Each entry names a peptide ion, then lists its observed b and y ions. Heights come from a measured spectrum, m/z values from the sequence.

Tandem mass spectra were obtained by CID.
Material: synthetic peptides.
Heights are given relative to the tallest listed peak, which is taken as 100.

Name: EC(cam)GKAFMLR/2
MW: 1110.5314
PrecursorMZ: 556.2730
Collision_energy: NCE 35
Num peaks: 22
175.119 13 y1
238.102 2 b4++
288.203 21 y2
290.081 7 b2
319.178 1 y5++
347.102 9 b3
347.155 9 b6++
383.226 8 y6++
411.736 14 y7++
412.675 6 b7++
419.243 27 y3
469.217 5 b8++
475.197 7 b4
491.752 100 y8++
566.312 43 y4
637.349 90 y5
693.302 7 b6
765.444 10 y6
822.465 51 y7
824.343 3 b7
937.427 14 b8
982.496 19 y8

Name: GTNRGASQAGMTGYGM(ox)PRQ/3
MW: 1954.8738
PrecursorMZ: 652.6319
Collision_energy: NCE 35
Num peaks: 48
273.119 1 b3
274.136 1 y4++
279.143 1 b6++
302.647 1 y5++
303.178 1 y2
384.179 4 y6++
386.688 1 b8++
400.230 62 y3
412.690 4 y7++
422.207 4 b9++
429.220 2 b4
450.718 3 b10++
463.213 19 y8++
486.242 1 b5
516.238 16 b11++
528.734 10 y9++
547.266 12 y4
557.244 30 y10++
557.279 30 b6
566.762 56 b12++
592.763 8 y11++
595.273 39 b13++
604.287 85 y5
644.311 8 b7
656.792 1 y12++
676.804 46 b14++
700.308 3 y13++
705.315 15 b15++
735.827 1 y14++
764.338 3 y15++
767.350 27 y6
772.370 7 b8
778.833 100 b16++
824.372 51 y7
827.359 3 b17++
843.407 13 b9
899.410 1 y17++
900.428 7 b10
905.410 76 b18++
925.420 16 y8
1031.469 9 b11
1056.460 1 y9
1113.482 3 y10
1132.516 3 b12
1184.519 1 y11
1189.538 1 b13
1352.601 1 b14
1409.623 1 b15

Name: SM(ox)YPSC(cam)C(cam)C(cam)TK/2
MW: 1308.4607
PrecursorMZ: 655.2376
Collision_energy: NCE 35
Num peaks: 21
235.075 21 b2
248.160 1 y2
364.630 1 y5++
398.138 33 b3
408.146 2 y6++
408.191 2 y3
456.672 4 y7++
495.191 1 b4
538.204 36 y8++
568.222 5 y4
582.223 2 b5
611.722 2 y9++
728.252 3 y5
742.253 2 b6
815.284 5 y6
902.284 1 b7
912.337 100 y7
1062.315 1 b8
1075.401 40 y8
1163.362 2 b9
1222.436 1 y9

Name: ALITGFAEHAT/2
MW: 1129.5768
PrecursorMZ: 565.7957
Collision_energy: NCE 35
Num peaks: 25
185.128 14 b2
191.103 1 y2
298.213 21 b3
328.162 10 y3
338.158 1 y6++
366.669 1 y7++
399.260 30 b4
417.193 1 y8++
456.282 14 b5
457.204 14 y4
470.748 11 b9++
473.735 60 y9++
506.267 25 b10++
528.241 29 y5
530.277 4 y10++
603.350 16 b6
674.387 12 b7
675.310 31 y6
732.331 66 y7
803.430 10 b8
833.379 100 y8
940.489 9 b9
946.463 46 y9
1011.526 10 b10
1059.547 1 y10

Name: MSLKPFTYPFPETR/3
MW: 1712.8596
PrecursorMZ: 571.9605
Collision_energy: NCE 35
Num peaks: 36
175.119 1 y1
203.108 1 y3++
219.080 2 b2
251.635 6 y4++
276.167 4 y2
279.159 1 b5++
325.169 1 y5++
332.164 1 b3
352.694 1 b6++
373.695 100 y6++
403.217 1 b7++
405.209 1 y3
455.227 16 y7++
460.259 2 b4
484.749 29 b8++
502.262 64 y4
505.751 1 y8++
533.276 17 b9++
557.312 3 b5
579.285 1 y9++
606.810 21 b10++
627.811 2 y10++
649.330 12 y5
691.859 3 y11++
704.380 2 b6
719.857 1 b12++
746.383 78 y6
748.401 15 y12++
770.381 1 b13++
791.917 22 y13++
805.428 19 b7
909.446 1 y7
968.491 51 b8
1065.544 1 b9
1212.612 2 b10
1254.615 1 y10

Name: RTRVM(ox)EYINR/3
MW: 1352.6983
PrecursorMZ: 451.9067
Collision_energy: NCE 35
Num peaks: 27
145.085 1 y2++
175.119 42 y1
207.632 14 b3++
257.166 5 b4++
258.156 5 b2
283.158 6 y4++
289.162 27 y2
330.684 7 b5++
347.680 1 y5++
395.205 56 b6++
402.246 77 y3
414.257 4 b3
421.197 12 y6++
470.731 4 y7++
476.737 30 b7++
513.326 3 b4
533.279 71 b8++
548.782 8 y8++
565.309 84 y4
590.301 100 b9++
599.306 87 y9++
660.361 5 b5
694.352 35 y5
789.404 1 b6
841.387 4 y6
940.456 2 y7
952.467 1 b7

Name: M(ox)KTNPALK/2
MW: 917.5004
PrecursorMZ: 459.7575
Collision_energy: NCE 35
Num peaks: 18
147.113 84 y1
246.118 6 b4++
260.197 13 y2
271.668 6 y5++
276.138 14 b2
322.192 20 y6++
331.234 11 y3
377.185 8 b3
386.240 9 y7++
386.705 95 b7++
428.287 100 y4
491.228 1 b4
542.330 10 y5
588.281 8 b5
643.377 30 y6
659.318 13 b6
771.472 20 y7
772.402 83 b7

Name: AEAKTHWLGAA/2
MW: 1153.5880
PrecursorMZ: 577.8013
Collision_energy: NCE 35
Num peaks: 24
201.087 7 b2
218.114 2 y3
251.137 10 b5++
272.124 5 b3
331.198 4 y4
400.219 2 b4
412.706 4 b7++
442.243 5 y8++
469.248 14 b8++
477.761 41 y9++
497.759 11 b9++
517.277 6 y5
533.277 100 b10++
542.283 21 y10++
638.326 5 b6
654.336 2 y6
755.383 4 y7
824.405 7 b7
883.478 3 y8
937.489 9 b8
954.516 5 y9
994.510 1 b9
1065.548 1 b10
1083.558 1 y10

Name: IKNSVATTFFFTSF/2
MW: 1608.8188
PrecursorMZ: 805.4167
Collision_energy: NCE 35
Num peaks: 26
242.186 3 b2
253.118 16 y2
354.166 18 y3
356.229 3 b3
443.261 3 b4
501.234 33 y4
542.330 64 b5
555.303 3 b10++
613.367 44 b6
628.837 4 b11++
648.303 45 y5
679.361 22 b12++
714.414 100 b7
722.877 65 b13++
795.371 31 y6
815.462 20 b8
896.419 44 y7
962.531 75 b9
997.467 38 y8
1068.504 63 y9
1109.599 78 b10
1167.572 14 y10
1254.604 4 y11
1256.667 89 b11
1357.715 37 b12
1368.647 6 y12

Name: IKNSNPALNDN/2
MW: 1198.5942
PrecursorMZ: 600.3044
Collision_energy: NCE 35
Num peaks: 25
242.186 4 b2
248.088 7 y2
279.156 1 b5++
327.682 1 b6++
356.229 1 b3
362.131 18 y3
363.201 2 b7++
419.743 1 b8++
443.261 4 b4
475.215 13 y4
476.764 2 b9++
534.278 19 b10++
543.762 4 y10++
546.252 4 y5
557.304 75 b5
643.305 100 y6
654.357 3 b6
725.394 17 b7
757.348 5 y7
838.478 41 b8
844.380 2 y8
952.521 9 b9
958.422 11 y9
1067.548 8 b10
1086.517 2 y10

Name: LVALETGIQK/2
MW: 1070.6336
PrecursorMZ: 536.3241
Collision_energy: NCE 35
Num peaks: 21
213.160 27 b2
273.666 1 y5++
275.171 2 y2
284.197 15 b3
338.187 1 y6++
388.255 2 y3
394.729 1 y7++
397.281 10 b4
430.248 8 y8++
445.277 11 y4
479.782 3 y9++
526.324 9 b5
546.325 17 y5
627.371 6 b6
675.367 34 y6
684.393 2 b7
788.451 21 y7
797.477 4 b8
859.488 100 y8
925.535 7 b9
958.557 2 y9

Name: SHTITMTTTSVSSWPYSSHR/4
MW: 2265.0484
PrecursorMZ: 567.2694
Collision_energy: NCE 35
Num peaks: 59
175.119 2 y1
200.109 1 y3++
217.107 1 y5+++
220.119 1 b4++
225.098 2 b2
243.625 1 y4++
249.458 2 y6+++
311.484 1 y7+++
312.178 1 y2
325.156 1 y5++
326.146 1 b3
336.163 2 b6++
340.495 1 y8+++
369.505 1 y9+++
373.683 13 y6++
386.687 9 b7++
399.210 3 y3
402.528 3 y10+++
431.539 4 y11+++
437.210 6 b8++
439.230 2 b4
465.221 12 y12+++
466.722 45 y7++
486.242 4 y4
487.734 15 b9++
498.904 14 y13+++
510.238 26 y8++
531.250 21 b10++
532.586 14 y14+++
540.278 7 b5
576.267 1 y15+++
580.784 22 b11++
603.289 100 y10++
624.300 11 b12++
646.805 79 y11++
649.305 5 y5
667.816 4 b13++
671.318 7 b6
681.326 3 y18+++
697.328 49 y12++
697.986 49 b19+++
746.358 7 y6
747.852 28 y13++
772.366 5 b7
798.376 13 y14++
809.383 1 b15++
863.896 4 y15++
873.413 5 b8
890.914 2 b16++
914.420 3 y16++
932.437 41 y7
934.430 8 b17++
974.461 1 b9
977.946 1 b18++
1019.469 1 y8
1021.486 1 y18++
1046.476 1 b19++
1061.493 1 b10
1106.501 1 y9

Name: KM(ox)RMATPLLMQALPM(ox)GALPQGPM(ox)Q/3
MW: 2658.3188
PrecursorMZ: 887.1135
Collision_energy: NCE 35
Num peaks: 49
276.138 1 b2
294.112 1 y2
368.186 1 b6++
391.165 5 y3
432.239 2 b3
448.186 8 y4
473.254 3 b8++
529.796 6 b9++
563.279 1 b4
576.245 1 y5
595.316 10 b10++
634.316 1 b5
659.346 8 b11++
673.297 45 y6
694.864 18 b12++
735.364 4 b6
751.406 75 b13++
786.381 8 y7
799.933 3 b14++
857.419 5 y8
873.450 2 b15++
901.961 1 b16++
914.440 3 y9
937.480 14 b17++
945.501 4 b8
994.022 100 b18++
1042.548 6 b19++
1058.585 2 b9
1061.475 1 y10
1106.577 45 b20++
1135.088 31 b21++
1158.528 36 y11
1183.614 3 b22++
1189.625 1 b10
1192.601 1 y22++
1257.132 27 b23++
1266.119 1 y23++
1271.612 6 y12
1317.684 1 b11
1342.649 3 y13
1388.721 1 b12
1470.708 3 y14
1501.805 1 b13
1598.858 1 b14
1601.748 2 y15
1714.833 1 y16
1873.952 1 b17
1924.969 1 y18
1987.036 1 b18